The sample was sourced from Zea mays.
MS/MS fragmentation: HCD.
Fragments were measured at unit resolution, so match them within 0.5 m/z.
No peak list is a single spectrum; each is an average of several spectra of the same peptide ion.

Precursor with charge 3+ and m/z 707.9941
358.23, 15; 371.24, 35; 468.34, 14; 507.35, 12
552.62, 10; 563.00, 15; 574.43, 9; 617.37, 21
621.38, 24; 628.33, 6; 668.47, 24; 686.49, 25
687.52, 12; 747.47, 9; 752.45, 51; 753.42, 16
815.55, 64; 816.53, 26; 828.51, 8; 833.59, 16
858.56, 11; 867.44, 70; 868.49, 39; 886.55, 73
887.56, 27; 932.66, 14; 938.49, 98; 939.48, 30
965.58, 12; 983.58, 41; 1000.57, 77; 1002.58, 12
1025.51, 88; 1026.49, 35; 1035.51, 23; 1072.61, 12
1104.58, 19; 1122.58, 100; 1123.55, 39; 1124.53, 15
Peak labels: {"621.38": "y5", "752.45": "y6 +M", "867.44": "y7 +D", "938.49": "y8 +A", "1025.51": "y9 +S", "1122.58": "y10 +P", "371.24": "b3 +KLE", "686.49": "b6 +DLS", "815.55": "b7 +E", "886.55": "b8 +A", "1000.57": "b9 +N", "628.33": "b12^2 +PSA", "1104.58": "y10-18", "468.34": "b4-18", "668.47": "b6-18", "858.56": "a8", "687.52": "b6 iso1", "753.42": "y6 iso1", "816.53": "b7 iso1", "868.49": "y7 iso1", "887.56": "b8 iso1", "939.48": "y8 iso1", "1026.49": "y9 iso1", "1123.55": "y10 iso1"}
Putative peptide: KLEDLSEANPSADMDEMVK
Estimated confidence: almost certain, 99%
PTMs: none
Formula: C87H144N22O35S2
Bonds covered: 10 of 18
Residues the ladder does not order: K1-E3, D4-S6, D15-K19